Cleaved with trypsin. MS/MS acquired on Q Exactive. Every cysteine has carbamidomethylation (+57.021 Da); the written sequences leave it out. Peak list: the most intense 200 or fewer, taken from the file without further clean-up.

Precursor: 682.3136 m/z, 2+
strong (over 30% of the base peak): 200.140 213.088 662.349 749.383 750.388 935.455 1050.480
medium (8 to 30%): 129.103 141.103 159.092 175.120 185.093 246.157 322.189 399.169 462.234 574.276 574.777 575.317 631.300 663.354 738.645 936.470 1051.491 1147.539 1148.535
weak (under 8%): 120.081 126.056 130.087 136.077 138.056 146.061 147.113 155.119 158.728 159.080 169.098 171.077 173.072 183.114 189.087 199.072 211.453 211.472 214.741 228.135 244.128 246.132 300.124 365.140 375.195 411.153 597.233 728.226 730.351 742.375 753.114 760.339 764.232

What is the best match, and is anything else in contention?
ESPDWSSLSEAR
Confidence in the match: very strong, 99%
Lower-ranked matches: none

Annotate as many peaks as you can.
{"749.383": "y7", "935.455": "y8", "213.088": "int. PD", "662.349": "y6", "1050.480": "y9", "750.388": "y7 isotope", "159.092": "immonium W", "574.276": "y10^2+", "246.157": "y2", "462.234": "y4", "1051.491": "y9 isotope", "1147.539": "y10", "175.120": "y1", "185.093": "int. SP", "574.777": "y10^2+ isotope", "663.354": "y6 isotope", "399.169": "int. PDW", "575.317": "y5", "1148.535": "y10 isotope", "189.087": "a2", "375.195": "y3", "199.072": "b2-H2O", "597.233": "b5-H2O", "411.153": "b4-H2O"}

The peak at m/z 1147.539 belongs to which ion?
m/z: 1147.539 | Ion: y10 | Description: the last 10 residues (PDWSSLSEAR), charge 1+

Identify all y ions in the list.
y1, y2, y3, y4, y5, y6, y7, y8, y9 and y10.